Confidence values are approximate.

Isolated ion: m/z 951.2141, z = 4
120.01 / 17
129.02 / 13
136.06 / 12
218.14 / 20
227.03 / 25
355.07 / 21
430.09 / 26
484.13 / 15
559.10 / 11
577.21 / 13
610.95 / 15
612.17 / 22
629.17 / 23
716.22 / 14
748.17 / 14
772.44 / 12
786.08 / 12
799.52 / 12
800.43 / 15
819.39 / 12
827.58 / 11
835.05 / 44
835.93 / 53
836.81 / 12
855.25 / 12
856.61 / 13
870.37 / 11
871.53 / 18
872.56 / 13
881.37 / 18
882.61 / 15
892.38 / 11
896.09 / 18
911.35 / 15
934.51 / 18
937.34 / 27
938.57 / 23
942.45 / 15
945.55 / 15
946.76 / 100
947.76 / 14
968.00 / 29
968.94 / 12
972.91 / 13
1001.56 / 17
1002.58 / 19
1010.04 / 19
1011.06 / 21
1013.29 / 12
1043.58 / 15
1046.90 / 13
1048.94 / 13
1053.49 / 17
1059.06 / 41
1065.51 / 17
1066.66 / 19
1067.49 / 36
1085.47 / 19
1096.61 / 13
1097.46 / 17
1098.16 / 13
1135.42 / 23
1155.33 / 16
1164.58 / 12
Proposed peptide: DKEQQPELSDEDQQLQEELELLVQHLQEPDAK, probability 0.99
Modified residues: none | Chemical formula: C161H257N43O63 | Explained intensity: 44% | Bond coverage: 14 of 31 | From protein: 26S proteasome non-ATPase regulatory subunit 2 (Rpn1, Q9VW54) | Observed mass: 3800.827 Da
Assignments: 218.14 y2 +AK, 430.09 y4 +PD, 559.10 y5 +E, 800.43 y7 +LQ, 937.34 y8 +H, 1065.51 y9 +Q, 1164.58 y10 +V, 881.37 y15^2+, 1010.04 y17^2+ +QE, 1066.66 y18^2+ +L, 835.05 y21^3+ +DQQ, 629.17 b5, 855.25 b7 +PE, 835.93 b14^2+, 892.38 b15^2+ +L, 1085.47 b18^2+ +QEE, 129.02 y1-H2O, 227.03 b2-NH3, 355.07 b3-H2O, 484.13 b4-NH3, 612.17 b5-NH3, 946.76 prec-H2O^4+

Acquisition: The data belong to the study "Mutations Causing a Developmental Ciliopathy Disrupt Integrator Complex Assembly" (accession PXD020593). The study's record names Drosophila melanogaster and Homo sapiens. The sample: strain: S2. Digestion protease: trypsin. Run on Orbitrap Fusion. MS2 resolution: low (0.5 m/z tolerance).